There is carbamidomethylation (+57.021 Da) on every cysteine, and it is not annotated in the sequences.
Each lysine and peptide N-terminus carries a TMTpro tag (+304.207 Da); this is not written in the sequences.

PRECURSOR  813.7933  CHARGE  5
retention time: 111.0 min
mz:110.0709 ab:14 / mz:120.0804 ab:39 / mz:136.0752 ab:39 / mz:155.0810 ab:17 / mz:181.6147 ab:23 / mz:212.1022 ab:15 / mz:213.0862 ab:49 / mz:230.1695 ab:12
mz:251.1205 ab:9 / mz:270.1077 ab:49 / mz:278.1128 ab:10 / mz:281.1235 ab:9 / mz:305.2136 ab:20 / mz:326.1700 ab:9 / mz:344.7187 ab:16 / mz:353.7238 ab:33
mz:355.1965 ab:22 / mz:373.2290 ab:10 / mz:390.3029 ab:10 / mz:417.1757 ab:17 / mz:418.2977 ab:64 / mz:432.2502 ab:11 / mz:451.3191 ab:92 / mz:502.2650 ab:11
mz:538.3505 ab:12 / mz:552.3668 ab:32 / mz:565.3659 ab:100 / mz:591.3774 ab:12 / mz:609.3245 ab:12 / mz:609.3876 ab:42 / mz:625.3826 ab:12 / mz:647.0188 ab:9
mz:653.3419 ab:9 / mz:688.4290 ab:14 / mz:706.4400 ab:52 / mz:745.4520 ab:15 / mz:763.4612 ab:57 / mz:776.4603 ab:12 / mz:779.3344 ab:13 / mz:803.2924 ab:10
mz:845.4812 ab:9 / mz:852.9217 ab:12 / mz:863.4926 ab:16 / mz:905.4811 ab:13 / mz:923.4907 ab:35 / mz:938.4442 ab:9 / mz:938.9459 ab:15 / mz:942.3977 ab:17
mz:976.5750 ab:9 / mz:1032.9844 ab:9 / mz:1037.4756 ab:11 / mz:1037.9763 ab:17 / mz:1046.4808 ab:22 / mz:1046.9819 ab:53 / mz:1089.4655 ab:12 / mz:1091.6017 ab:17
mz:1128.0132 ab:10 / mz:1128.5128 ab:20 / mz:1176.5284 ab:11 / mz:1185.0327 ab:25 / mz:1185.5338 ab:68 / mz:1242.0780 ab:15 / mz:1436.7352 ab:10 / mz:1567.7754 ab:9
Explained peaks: 451.3191: y1 | 552.3668: y2 | 609.3876: y3 | 706.4400: y4 | 353.7238: y4^2+ | 763.4612: y5 | 923.4907: y6 | 653.3419: y10^2+ | 418.2977: b1 | 565.3659: b2 | 776.4603: b4 | 863.4926: b5 | 976.5750: b6 | 1091.6017: b7 | 938.4442: b14^2+ | 1046.4808: b16^2+ | 1128.0132: b17^2+ | 1185.0327: b18^2+ | 591.3774: y3-H2O | 688.4290: y4-H2O | 344.7187: y4-H2O^2+ | 745.4520: y5-H2O | 373.2290: y5-H2O^2+ | 905.4811: y6-H2O | 845.4812: b5-H2O | 1037.4756: b16-H2O^2+ | 1037.9763: b16-NH3^2+ | 1176.5284: b18-NH3^2+ | 390.3029: a1 | 155.0810: internal GP | 212.1022: internal PN | 213.0862: internal PD | 270.1077: internal GPD | 278.1128: internal YN | 326.1700: internal PDI | 417.1757: internal FGPD | 110.0709: immonium H | 120.0804: immonium F | 136.0752: immonium Y | 305.2136: cleaved tag | 938.9459: b14^2+ isotope | 1046.9819: b16^2+ isotope | 1128.5128: b17^2+ isotope | 1185.5338: b18^2+ isotope
Best match: LFPNSLDQTDMHGDSEYNIMFGPDICGPGTK
Match probability: 0.99
PTMs: only the fixed ones; Monoisotopic mass: 4063.9251 Da; Precursor error: +1.2 ppm; Bond coverage: 17 of 30; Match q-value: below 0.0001; Protein match: Calreticulin (CALR, P27797); Species: Homo sapiens; Measured neutral mass: 4063.930 Da; Residues the ladder does not order: P3-N4, Q8-D14, S15-E16, I19-F21, G22-I25

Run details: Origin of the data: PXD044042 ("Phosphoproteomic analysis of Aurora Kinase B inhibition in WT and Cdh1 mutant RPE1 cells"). The biological source of the sample is Homo sapiens. Experimental condition: strain: RPE1; material: cells; tmt mix: wild type and Cdh1 mutant, barasertib and untreated. Digestion protease: trypsin. Mass spectrometer: Orbitrap Eclipse. Fragmentation method: HCD.